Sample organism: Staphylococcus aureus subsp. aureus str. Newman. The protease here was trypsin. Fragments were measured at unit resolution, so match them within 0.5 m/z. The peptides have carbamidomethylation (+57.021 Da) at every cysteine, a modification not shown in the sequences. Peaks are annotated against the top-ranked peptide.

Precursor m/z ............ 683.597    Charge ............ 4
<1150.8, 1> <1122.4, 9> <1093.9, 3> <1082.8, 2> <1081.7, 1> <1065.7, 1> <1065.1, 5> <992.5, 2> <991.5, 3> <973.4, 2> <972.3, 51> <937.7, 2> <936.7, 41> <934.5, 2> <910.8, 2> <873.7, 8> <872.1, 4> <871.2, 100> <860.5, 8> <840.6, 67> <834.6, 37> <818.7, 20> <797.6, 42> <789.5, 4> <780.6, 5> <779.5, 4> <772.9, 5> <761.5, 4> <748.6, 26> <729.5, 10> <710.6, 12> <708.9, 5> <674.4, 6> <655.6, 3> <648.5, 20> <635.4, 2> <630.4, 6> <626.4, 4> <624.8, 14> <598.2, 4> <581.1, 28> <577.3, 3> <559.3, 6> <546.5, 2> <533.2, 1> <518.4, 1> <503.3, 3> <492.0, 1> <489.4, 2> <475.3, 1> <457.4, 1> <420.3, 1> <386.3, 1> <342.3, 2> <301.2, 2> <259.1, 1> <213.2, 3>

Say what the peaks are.
b2 at 213.2; b5 at 546.5; y15^3 at 581.1; y16^3 at 624.8; y11^2 at 635.4; y17^3 at 648.5; y12^2 at 708.9; y18^3 at 710.6; y19^3 at 729.5; y20^3 at 748.6; y13^2 at 772.9; b7 at 789.5; y21^3 at 797.6; b15^2 at 818.7; y22-H2O^3 at 834.6; y22^3 at 840.6; b8 at 860.5; y15^2 at 871.2; y23^3 at 873.7; y16^2 at 936.7; y17^2 at 972.3; b9 at 991.5; b9 iso1 at 992.5; y18^2 at 1065.1; y19^2 at 1093.9; y20^2 at 1122.4

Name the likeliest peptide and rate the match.
IVEFGGWAMPVQFSSIKEEHNAVR
Match probability: 0.99